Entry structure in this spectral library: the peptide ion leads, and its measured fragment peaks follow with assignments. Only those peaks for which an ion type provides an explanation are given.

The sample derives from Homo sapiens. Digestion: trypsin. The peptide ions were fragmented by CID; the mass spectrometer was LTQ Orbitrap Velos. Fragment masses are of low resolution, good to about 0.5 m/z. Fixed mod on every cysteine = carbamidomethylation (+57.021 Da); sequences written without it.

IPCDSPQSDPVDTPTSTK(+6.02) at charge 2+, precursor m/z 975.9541
[442.36,37] <y4>
[486.23,109] <b4>
[539.35,282] <y5>
[540.32,40] <y5 13C>
[555.27,40] <b5-H2O>
[573.27,108] <b5>
[622.44,39] <y6-H2O>
[640.43,486] <y6>
[733.59,35] <y14++>
[755.51,122] <y7>
[798.49,57] <b7>
[799.51,37] <b7 13C>
[861.92,56] <y16-H2O++>
[910.67,111] <y17-H2O++>
[919.64,742] <y17++>
[951.59,999] <y9>
[952.58,490] <y9 13C>
[967.30,322] <precursor-H2O++>
[982.55,36] <b9-H2O>
[1000.46,648] <b9>
[1001.43,344] <b9 13C>
[1066.67,108] <y10>
[1153.57,122] <y11>
[1154.64,76] <y11 13C>
[1196.53,100] <b11>
[1197.54,47] <b11 13C>
[1281.65,35] <y12>
[1311.52,463] <b12>
[1312.53,316] <b12 13C>
[1378.67,327] <y13>
[1379.72,222] <y13 13C>
[1394.68,62] <b13-H2O>
[1412.63,104] <b13>
[1413.64,97] <b13 13C>
[1465.82,225] <y14>
[1466.79,125] <y14 13C>
[1580.79,67] <y15>
[1581.86,58] <y15 13C>
[1740.78,37] <y16>
Estimated probability: 99%

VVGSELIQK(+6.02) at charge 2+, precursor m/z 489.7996
[171.18,91] <a2>
[199.21,123] <b2>
[343.41,54] <b4>
[440.56,121] <y8++>
[481.00,999] <precursor-H2O++>
[636.53,128] <y5>
[780.61,779] <y7>
[781.57,89] <y7 13C>
[826.59,70] <b8>
Estimated probability: 95%

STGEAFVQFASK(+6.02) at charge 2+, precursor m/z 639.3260
[240.31,77] <y2>
[311.39,99] <y3>
[357.33,64] <b4-H2O>
[375.33,78] <b4>
[428.40,86] <b5-H2O>
[446.40,102] <b5>
[458.48,205] <y4>
[545.53,184] <y10++>
[575.45,107] <b6-H2O>
[586.50,335] <y5>
[587.51,53] <y5 13C>
[593.42,191] <b6>
[630.62,999] <precursor-H2O++>
[674.51,64] <b7-H2O>
[685.57,395] <y6>
[686.56,71] <y6 13C>
[692.55,100] <b7>
[820.56,120] <b8>
[832.65,522] <y7>
[833.66,131] <y7 13C>
[903.65,387] <y8>
[904.65,110] <y8 13C>
[1032.67,88] <y9>
[1033.74,57] <y9 13C>
[1038.70,166] <b10>
[1039.61,77] <b10 13C>
[1089.66,250] <y10>
[1090.66,93] <y10 13C>
[1125.59,49] <b11>
Estimated probability: 99%

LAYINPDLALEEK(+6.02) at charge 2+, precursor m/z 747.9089
[348.35,190] <b3>
[433.43,127] <a4>
[461.30,158] <b4>
[524.34,90] <y4>
[547.50,61] <a5>
[558.28,130] <b5-NH3>
[574.38,67] <y10++>
[575.43,284] <b5>
[576.46,76] <b5 13C>
[595.48,70] <y5>
[656.10,646] <y11++>
[691.67,131] <y12++>
[738.91,203] <precursor-H2O++>
[903.61,72] <y8-NH3>
[920.68,999] <y8>
[921.68,449] <y8 13C>
[1034.68,959] <y9>
[1035.67,460] <y9 13C>
[1084.71,60] <b10>
[1147.68,262] <y10>
[1148.67,155] <y10 13C>
[1310.68,77] <y11>
Estimated probability: 99%

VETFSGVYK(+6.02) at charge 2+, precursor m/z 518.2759
[201.19,47] <a2>
[229.21,106] <b2>
[330.30,23] <b3>
[472.44,43] <y4>
[509.44,999] <precursor-H2O++>
[546.28,25] <b5-H2O>
[559.53,22] <y5>
[706.54,46] <y6>
[807.59,360] <y7>
[808.59,89] <y7 13C>
Estimated probability: 90%